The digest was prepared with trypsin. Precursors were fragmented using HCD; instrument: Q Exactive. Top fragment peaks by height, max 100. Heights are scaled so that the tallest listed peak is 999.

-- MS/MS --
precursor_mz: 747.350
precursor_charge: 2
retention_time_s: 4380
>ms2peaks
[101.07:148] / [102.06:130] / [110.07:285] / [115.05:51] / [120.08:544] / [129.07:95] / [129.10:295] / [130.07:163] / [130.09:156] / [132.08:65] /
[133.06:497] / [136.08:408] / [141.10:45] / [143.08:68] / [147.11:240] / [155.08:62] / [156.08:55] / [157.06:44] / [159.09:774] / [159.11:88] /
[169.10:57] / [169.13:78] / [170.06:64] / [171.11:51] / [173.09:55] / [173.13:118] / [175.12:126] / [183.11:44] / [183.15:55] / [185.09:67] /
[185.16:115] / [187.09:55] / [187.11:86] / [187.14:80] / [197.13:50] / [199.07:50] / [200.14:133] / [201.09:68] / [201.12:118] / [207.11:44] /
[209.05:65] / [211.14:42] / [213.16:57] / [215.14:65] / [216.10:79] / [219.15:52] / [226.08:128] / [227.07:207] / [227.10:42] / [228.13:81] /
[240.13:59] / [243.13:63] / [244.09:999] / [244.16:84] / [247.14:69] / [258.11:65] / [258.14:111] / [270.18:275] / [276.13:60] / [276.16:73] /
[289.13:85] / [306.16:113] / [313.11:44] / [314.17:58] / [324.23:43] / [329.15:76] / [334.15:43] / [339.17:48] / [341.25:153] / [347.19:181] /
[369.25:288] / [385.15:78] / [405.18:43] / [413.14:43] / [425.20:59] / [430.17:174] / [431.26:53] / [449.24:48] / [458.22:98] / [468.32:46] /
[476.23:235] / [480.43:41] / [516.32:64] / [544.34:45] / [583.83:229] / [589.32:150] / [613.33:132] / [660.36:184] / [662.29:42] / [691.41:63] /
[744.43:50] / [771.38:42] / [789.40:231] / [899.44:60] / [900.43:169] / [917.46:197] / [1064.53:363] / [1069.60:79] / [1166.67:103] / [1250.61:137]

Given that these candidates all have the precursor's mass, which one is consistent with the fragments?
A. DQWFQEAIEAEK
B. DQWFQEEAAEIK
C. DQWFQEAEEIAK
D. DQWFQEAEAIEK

A, which is DQWFQEAIEAEK. Match counts for b and y ions: 12 for A, 8 for B, 9 for C and 10 for D.

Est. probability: 99%
Interpreted peaks:
  244.09 b2
  159.09 W immonium
  120.08 F immonium
  1064.53 y9
  129.10 y1-H2O
  147.11 y1
  476.23 y4
  789.40 y7
  227.07 b2-NH3
  917.46 y8
  660.36 y6
  347.19 y3
  430.17 b3
  900.43 y8-NH3
  130.09 y1-NH3
  589.32 y5
  101.07 Q immonium
  1250.61 y10
  102.06 E immonium
  226.08 b2-H2O
  306.16 internal WF-CO
  258.14 y2-H2O
  458.22 y4-H2O
  216.10 a2
  329.15 internal QEA
  276.16 y2
  201.09 internal EA
  258.11 internal QE
  215.14 internal IE-CO
  243.13 internal IE
  276.13 internal FQ
  899.44 y8-H2O
  314.17 internal EAI
  173.09 internal EA-CO
  405.18 internal FQE
  413.14 b3-NH3
  334.15 internal WF
  771.38 y7-H2O